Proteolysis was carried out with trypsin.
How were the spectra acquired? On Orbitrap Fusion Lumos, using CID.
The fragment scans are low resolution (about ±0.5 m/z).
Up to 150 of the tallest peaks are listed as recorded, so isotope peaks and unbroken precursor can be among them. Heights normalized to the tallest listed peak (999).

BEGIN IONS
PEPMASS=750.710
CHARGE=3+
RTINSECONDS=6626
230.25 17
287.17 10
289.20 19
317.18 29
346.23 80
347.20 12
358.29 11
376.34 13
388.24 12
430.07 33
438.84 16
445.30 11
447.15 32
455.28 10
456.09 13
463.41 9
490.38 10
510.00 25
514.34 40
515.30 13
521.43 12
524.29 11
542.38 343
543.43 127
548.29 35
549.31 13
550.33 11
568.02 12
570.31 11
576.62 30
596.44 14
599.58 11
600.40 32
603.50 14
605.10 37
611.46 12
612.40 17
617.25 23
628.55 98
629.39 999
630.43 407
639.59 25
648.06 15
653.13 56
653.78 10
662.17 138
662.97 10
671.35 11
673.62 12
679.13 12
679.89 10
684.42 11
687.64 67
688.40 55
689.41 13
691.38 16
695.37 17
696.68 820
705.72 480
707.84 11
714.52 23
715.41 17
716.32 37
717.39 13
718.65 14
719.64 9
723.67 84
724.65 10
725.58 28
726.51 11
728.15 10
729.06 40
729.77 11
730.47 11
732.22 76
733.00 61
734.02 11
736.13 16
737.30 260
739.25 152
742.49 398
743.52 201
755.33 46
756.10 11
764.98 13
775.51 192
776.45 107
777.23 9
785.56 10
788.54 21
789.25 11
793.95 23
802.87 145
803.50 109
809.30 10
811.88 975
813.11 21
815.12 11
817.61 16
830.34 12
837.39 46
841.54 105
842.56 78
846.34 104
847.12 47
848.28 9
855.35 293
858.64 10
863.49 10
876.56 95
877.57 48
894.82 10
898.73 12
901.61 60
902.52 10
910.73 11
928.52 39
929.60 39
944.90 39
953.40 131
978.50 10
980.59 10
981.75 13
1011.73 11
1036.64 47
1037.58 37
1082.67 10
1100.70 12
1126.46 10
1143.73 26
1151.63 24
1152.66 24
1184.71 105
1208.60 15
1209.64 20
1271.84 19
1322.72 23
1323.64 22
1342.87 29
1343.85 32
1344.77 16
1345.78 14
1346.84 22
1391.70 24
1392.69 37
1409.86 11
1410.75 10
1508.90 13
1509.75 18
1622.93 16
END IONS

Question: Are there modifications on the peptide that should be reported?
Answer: Yes, it bears a TMT 6/10/11-plex tag on the N-terminus and carbamidomethylation on C7.

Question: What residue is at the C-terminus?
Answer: Residue: arginine (R).

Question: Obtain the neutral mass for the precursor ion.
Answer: Taking the proton mass 1.00728 off the m/z and then multiplying by 3 gives 2249.108 Da.

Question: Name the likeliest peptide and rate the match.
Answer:
1. (+229.16)-GNLNFTC(+57.02)DGNSVISPVGNR (confidence 99%)

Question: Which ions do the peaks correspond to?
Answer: 346.23 [y3], 542.38 [y5], 629.39 [y6], 742.49 [y7], 841.54 [y8], 928.52 [y9], 514.34 [b3], 628.55 [b4], 775.51 [b5], 876.56 [b6], 1036.64 [b7], 1151.63 [b8], 1322.72 [b10], 662.17 [b10++], 705.72 [b11++], 855.35 [b14++], 953.40 [b16++], 1391.70 [b11-H2O], 1392.69 [b11-NH3], 696.68 [b11-H2O++], 600.40 [a4], 811.88 [y15++ or b13++], 846.34 [b14-H2O++ or b14-NH3++], 515.30 [b3 13C], 543.43 [y5 13C], 630.43 [y6 13C], 743.52 [y7 13C], 776.45 [b5 13C], 877.57 [b6 13C], 1037.58 [b7 13C], 1323.64 [b10 13C]